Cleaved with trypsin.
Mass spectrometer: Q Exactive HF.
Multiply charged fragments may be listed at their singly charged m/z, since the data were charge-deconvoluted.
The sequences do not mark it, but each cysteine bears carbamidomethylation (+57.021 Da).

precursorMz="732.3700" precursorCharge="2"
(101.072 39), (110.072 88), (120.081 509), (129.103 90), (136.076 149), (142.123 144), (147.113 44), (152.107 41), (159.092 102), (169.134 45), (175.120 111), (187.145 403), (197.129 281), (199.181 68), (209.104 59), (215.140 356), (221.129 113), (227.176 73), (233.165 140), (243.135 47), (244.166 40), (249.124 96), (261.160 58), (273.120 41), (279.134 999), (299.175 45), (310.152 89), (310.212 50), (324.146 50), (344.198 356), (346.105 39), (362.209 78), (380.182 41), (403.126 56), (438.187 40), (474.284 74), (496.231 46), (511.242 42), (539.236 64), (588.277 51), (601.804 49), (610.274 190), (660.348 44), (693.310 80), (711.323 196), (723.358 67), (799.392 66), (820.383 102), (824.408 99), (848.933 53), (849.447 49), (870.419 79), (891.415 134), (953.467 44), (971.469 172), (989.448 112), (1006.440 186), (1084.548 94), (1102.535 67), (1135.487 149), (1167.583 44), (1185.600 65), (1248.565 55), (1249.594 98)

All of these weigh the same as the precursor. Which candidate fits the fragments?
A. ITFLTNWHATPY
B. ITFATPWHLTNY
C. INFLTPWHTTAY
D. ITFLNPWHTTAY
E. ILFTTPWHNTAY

The answer is ITFLTNWHATPY, option A. Match counts for b and y ions: 10 for A, 4 for B, 0 for C, 5 for D and 2 for E.

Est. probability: 99%
Annotated peaks: 110.072 (imm(H)), 120.081 (imm(F)), 136.076 (imm(Y)), 159.092 (imm(W)), 187.145 (a2), 197.129 (b2-H2O), 209.104 (int. HA), 215.140 (b2), 221.129 (int. TF-CO), 233.165 (int. FL-CO), 249.124 (int. TF), 261.160 (int. FL), 279.134 (y2), 310.152 (int. HAT), 324.146 (int. WH), 344.198 (b3-H2O), 362.209 (b3), 380.182 (y3), 438.187 (int. NWH), 496.231 (int. WHAT), 539.236 (int. TNWH), 588.277 (y5), 723.358 (precursor-H2O²⁺), 989.448 (y8), 1084.548 (b9), 1102.535 (y9), 1167.583 (b10-H2O), 1185.600 (b10), 1249.594 (y10)